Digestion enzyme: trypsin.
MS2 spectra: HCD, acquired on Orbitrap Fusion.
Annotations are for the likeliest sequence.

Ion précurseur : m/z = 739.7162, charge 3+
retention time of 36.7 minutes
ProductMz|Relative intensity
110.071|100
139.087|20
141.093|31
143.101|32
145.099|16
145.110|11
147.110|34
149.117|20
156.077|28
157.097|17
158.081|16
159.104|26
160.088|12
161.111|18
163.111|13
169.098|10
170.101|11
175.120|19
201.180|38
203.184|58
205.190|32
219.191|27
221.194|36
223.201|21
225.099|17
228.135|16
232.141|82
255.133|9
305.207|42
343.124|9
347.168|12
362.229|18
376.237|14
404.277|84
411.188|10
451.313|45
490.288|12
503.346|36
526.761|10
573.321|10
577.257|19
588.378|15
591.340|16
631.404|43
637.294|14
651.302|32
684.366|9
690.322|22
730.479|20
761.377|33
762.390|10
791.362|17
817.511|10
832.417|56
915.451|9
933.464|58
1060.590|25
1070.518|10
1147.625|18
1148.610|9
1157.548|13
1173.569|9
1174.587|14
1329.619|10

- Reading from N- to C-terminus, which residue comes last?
  Arginine, i.e. R.

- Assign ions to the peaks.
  {"175.120": "y1 +R", "232.141": "y2 +G", "347.168": "y3 +D", "577.257": "y5 +TE", "761.377": "y7 +AL", "832.417": "y8 +A", "933.464": "y9 +T", "1070.518": "y10 +H", "1157.548": "y11 +S", "1329.619": "y13 +GD", "404.277": "b1 +[iTRAQ8plex]-V", "503.346": "b2 +V", "631.404": "b3 +Q", "730.479": "b4 +V", "817.511": "b5 +S", "1060.590": "b8 +AGD", "1147.625": "b9 +S", "915.451": "y9-H2O", "526.761": "y10-H2O 2+", "684.366": "b11-H2O 2+", "225.099": "internal SH", "228.135": "internal VQ", "110.071": "immonium H"}

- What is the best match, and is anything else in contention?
  [iTRAQ8plex]-VVQVSAGDSHTAALTEDGR (high, 99%)

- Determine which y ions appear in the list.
  y1, y2, y3, y5, y7, y8, y9, y10, y11 and y13.